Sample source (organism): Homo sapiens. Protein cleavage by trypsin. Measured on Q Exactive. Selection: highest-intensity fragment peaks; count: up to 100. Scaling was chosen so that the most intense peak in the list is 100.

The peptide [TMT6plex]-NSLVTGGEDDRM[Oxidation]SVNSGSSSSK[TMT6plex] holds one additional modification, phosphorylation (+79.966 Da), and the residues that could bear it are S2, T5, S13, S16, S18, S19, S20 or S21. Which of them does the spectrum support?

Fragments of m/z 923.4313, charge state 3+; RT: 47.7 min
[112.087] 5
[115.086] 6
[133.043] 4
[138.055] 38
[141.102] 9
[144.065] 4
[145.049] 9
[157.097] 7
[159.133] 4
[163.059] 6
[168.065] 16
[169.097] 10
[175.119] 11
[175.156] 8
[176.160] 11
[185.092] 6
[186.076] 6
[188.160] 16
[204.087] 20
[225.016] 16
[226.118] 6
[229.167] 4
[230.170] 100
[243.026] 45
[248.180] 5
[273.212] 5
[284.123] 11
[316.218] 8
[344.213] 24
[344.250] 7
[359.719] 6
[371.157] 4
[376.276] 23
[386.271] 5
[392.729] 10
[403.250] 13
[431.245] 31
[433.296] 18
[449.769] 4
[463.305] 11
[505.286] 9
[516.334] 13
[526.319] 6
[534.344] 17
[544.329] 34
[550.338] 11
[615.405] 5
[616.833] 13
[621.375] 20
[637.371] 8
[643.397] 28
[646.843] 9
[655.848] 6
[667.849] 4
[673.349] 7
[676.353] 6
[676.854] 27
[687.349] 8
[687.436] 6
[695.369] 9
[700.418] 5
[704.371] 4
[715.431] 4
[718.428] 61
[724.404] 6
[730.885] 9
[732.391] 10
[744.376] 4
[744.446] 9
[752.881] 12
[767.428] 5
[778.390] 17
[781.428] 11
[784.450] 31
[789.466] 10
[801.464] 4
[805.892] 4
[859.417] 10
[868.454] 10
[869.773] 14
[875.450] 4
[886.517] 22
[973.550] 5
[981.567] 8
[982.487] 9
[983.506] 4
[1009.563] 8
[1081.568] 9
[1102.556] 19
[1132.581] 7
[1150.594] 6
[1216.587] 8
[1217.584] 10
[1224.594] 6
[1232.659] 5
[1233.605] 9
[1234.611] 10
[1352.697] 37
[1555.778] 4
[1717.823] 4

S13 carries the modification: [TMT6plex]-NSLVTGGEDDRM[Oxidation]S[Phospho]VNSGSSSSK[TMT6plex]. Fits S13, not S16: y7 at 868.454 and y9 at 1081.568. When tested against y6 at 781.428, y7 at 868.454 and y9 at 1081.568, the placement at S13 holds and the placement at S18 does not. For y6 at 781.428, y7 at 868.454 and y9 at 1081.568, S13 gives a match and placement on S19 gives none.

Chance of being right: 99%
Explained peaks:
230.170  cleaved tag
544.329  b3
431.245  b2
643.397  b4
344.213  b1
376.276  y1
1102.556  b9
516.334  a3
403.250  a2
781.428  y6
550.338  y3
463.305  y2
1217.584  b10
868.454  y7
744.446  b5
1081.568  y9
687.349  b11++
637.371  y4
316.218  a1
526.319  b3-H2O
724.404  y5
1150.594  y10-H3PO4
615.405  a4
112.087  Imm-R-NH3
801.464  b6